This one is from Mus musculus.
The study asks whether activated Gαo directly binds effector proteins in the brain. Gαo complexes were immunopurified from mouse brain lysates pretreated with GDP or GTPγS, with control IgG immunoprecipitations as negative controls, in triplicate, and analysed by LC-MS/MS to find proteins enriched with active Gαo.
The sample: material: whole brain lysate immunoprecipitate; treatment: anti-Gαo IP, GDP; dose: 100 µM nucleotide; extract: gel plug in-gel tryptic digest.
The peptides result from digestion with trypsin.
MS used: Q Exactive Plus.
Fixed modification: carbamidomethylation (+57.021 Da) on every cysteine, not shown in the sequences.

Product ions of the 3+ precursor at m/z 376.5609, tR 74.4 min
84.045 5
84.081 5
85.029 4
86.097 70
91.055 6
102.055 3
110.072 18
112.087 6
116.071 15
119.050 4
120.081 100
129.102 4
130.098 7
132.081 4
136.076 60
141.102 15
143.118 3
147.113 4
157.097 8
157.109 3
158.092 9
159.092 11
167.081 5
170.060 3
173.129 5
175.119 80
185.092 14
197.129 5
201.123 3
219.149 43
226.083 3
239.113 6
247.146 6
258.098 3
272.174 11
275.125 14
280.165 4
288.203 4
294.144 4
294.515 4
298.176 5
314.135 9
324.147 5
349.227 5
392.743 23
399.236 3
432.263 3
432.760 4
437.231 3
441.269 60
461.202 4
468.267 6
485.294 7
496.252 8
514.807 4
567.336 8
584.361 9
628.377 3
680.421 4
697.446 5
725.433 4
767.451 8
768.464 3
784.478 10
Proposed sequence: KASGTVRRPR
Confidence in the match: 0.50
Not ruled out: none of these, probability 0.50
Measured neutral mass: 1126.661 Da
Assigned peaks:
175.119,y1
272.174,y2
784.478,y6
392.743,y6++
157.109,y1-H2O
158.092,y1-NH3
567.336,y4-NH3
767.451,y6-NH3
84.081,imm K-NH3
112.087,imm R-NH3